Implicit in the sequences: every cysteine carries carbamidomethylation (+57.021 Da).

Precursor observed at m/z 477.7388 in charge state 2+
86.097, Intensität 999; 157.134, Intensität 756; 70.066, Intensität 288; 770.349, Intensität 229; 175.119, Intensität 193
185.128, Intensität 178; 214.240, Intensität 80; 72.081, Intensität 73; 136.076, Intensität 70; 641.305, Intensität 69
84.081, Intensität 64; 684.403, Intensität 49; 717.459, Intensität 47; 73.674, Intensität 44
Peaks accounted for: [(175.119, "y1"), (641.305, "y5"), (770.349, "y6"), (185.128, "b2"), (157.134, "a2"), (86.097, "Imm-L/I"), (136.076, "Imm-Y")]
Sequence: AIEAMTYR - 90%
PTMs: none; Chemical formula: C41H67N11O13S; Precursor mass error: -1.1 ppm; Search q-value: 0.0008; Neutral mass: 953.463 Da; Residues the ladder does not order: A1-I2, A4-Y7

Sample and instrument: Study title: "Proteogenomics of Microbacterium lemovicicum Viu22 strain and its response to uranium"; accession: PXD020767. Sample species: Microbacterium sp. LEw-1055. Sample details: strain: Viu22. Peptides were generated by digestion with trypsin. Acquisition was done on Q Exactive HF.